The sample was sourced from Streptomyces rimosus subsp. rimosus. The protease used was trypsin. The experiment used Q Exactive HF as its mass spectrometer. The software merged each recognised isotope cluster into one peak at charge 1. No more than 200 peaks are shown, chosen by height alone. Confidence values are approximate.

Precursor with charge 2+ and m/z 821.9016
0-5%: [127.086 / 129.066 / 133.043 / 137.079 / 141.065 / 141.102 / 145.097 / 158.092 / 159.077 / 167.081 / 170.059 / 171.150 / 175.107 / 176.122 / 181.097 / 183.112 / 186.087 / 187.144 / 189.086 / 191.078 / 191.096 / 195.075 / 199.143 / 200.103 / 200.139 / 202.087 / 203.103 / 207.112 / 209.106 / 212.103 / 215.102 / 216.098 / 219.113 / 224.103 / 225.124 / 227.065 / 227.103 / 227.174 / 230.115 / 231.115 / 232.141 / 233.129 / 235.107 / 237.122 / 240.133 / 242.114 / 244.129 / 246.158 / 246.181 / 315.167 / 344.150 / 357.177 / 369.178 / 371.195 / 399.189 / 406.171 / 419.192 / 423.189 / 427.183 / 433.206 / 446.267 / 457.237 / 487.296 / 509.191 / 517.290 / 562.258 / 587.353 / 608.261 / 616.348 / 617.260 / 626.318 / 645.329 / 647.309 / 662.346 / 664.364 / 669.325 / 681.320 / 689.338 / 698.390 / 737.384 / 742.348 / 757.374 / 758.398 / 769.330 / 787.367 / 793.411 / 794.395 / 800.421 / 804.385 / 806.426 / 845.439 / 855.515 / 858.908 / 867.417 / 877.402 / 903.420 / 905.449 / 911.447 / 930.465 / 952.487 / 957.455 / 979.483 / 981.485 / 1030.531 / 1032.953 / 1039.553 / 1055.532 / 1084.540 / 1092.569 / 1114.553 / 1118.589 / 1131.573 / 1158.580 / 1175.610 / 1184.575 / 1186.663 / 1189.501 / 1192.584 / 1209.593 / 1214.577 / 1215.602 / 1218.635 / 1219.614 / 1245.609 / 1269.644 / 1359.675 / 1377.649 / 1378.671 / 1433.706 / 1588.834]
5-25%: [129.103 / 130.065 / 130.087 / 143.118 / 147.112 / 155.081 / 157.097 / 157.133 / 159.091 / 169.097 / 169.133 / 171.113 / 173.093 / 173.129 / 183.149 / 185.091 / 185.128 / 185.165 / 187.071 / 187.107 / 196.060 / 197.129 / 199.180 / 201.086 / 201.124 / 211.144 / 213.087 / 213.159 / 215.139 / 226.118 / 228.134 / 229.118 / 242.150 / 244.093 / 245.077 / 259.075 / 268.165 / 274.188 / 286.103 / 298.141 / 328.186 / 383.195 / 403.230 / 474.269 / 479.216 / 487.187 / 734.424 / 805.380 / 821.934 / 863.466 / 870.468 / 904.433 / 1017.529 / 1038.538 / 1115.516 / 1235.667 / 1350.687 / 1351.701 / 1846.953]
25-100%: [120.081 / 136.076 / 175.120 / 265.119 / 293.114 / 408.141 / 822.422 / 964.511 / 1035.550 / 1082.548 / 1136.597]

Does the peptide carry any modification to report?
No modifications to list.

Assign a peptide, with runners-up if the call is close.
YEDVTATEFLAEVR [0.99]

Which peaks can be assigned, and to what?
[(1136.597, "y10"), (136.076, "immonium Y"), (408.141, "b3"), (1035.550, "y9"), (964.511, "y8"), (265.119, "a2"), (175.120, "y1"), (293.114, "b2"), (120.081, "immonium F"), (274.188, "y2"), (863.466, "y7"), (1350.687, "y12"), (734.424, "y6"), (201.124, "internal VT"), (1235.667, "y11"), (1351.701, "y12 M+1"), (173.129, "internal VT-CO"), (1017.529, "y9-H2O"), (173.093, "internal TA"), (474.269, "y4"), (187.107, "internal DV-CO"), (157.133, "internal LA-CO"), (201.086, "internal AE"), (185.128, "internal LA"), (245.077, "internal ED"), (155.081, "internal TA-H2O"), (229.118, "internal EV"), (403.230, "y3"), (1118.589, "y10-H2O"), (215.102, "internal DV"), (137.079, "immonium Y M+1"), (587.353, "y5"), (158.092, "y1-NH3"), (457.237, "y4-NH3"), (183.112, "internal VT-H2O"), (1218.635, "y11-NH3"), (145.097, "internal TA-CO"), (176.122, "y1 M+1"), (608.261, "b5"), (227.065, "internal ED-H2O")]

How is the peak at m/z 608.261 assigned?
The annotation at m/z 608.261 is b5, which stands for the first 5 residues (YEDVT), charge 1+.

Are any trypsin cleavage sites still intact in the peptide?
Zero.

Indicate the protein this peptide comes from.
Acyl-CoA synthetase (SRIMR7_30350, A0ABY3Z824), residues 43 to 56.

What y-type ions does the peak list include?
y1, y2, y3, y4, y5, y6, y7, y8, y9, y10, y11 and y12.